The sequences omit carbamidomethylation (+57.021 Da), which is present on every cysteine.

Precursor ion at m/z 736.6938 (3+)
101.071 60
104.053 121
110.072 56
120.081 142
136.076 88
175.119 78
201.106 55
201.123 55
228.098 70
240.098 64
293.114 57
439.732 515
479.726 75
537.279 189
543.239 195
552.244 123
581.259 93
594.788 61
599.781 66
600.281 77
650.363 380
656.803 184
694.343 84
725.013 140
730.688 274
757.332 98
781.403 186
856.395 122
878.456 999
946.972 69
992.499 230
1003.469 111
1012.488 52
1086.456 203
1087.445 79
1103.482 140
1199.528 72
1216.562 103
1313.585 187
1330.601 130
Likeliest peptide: QGMSDRVVDDLNPMLNFTR (0.90)
Chemical formula: C92H150N28O31S2 | Precursor error: +6.0 ppm | Bond coverage: 7 of 18 | Protein match: Helicase ARIP4 (RAD54L2, Q9Y4B4) | Residues: 882-900 | Species: Homo sapiens | Neutral mass: 2207.060 Da
Matched peaks: {"175.119": "y1", "537.279": "y4", "650.363": "y5", "781.403": "y6", "878.456": "y7", "439.732": "y7++", "992.499": "y8", "1103.482": "b10", "552.244": "b10++", "1216.562": "b11", "1330.601": "b12", "1003.469": "y17-NH3++", "757.332": "b7-NH3", "856.395": "b8-NH3", "1086.456": "b10-NH3", "543.239": "b10-H2O++", "1199.528": "b11-NH3", "599.781": "b11-H2O++", "1313.585": "b12-NH3", "656.803": "b12-H2O++", "101.071": "a1", "730.688": "parent-H2O+++", "104.053": "Imm-M", "120.081": "Imm-F", "600.281": "b11-H2O++ M+1"}

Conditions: Species sampled: Homo sapiens. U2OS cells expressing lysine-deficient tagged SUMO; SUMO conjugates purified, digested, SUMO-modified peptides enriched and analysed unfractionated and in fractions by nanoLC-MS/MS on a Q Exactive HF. Sample details: strain: U2OS; material: cells; method: Q Exactive HF; fraction: F5. Digestion protease: trypsin. Fragmentation technique: HCD.